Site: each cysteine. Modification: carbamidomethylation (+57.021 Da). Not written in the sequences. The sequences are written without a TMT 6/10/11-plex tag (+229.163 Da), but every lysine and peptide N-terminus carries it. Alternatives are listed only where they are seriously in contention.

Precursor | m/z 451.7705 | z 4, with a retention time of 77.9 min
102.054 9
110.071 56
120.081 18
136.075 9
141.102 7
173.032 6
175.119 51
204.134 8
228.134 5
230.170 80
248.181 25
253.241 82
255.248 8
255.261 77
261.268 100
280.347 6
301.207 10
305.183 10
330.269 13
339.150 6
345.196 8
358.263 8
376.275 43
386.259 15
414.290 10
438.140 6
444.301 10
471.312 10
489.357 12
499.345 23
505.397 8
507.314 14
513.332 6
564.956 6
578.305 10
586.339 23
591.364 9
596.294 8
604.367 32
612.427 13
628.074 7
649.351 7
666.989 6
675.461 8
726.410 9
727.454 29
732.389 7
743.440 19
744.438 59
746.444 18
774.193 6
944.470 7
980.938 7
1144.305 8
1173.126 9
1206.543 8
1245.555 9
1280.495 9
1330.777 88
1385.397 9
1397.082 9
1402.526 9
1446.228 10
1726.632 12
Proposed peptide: AIGDKEQPMK (90%)
PTMs: only the fixed ones
Formula: C71[13C]12H141N16[15N]3O22S
Error: -0.2 ppm
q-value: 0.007
Species: Mytilus galloprovincialis
Measured neutral mass: 1803.053 Da
Stretches of unproven order: K5-Q7
What each peak is: y1 = 376.275; y2 = 507.314; y3 = 604.367; b1 = 301.207; b2 = 414.290; b3 = 471.312; b4 = 586.339; y1-H2O = 358.263; imm(E) = 102.054; whole tag = 230.170

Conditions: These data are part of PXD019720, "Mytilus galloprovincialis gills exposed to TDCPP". This sample is of Mytilus galloprovincialis origin. Conditions of this sample: run type: fraction series; material: gills; mixed conditions: control, solvent control (acetone) and TDCPP 10 µg/L at 7 and 28 days; extract: high pH reversed-phase peptide fraction; fraction: fraction 5. The digest was prepared with trypsin. The mass spectrometer was LTQ Orbitrap Elite.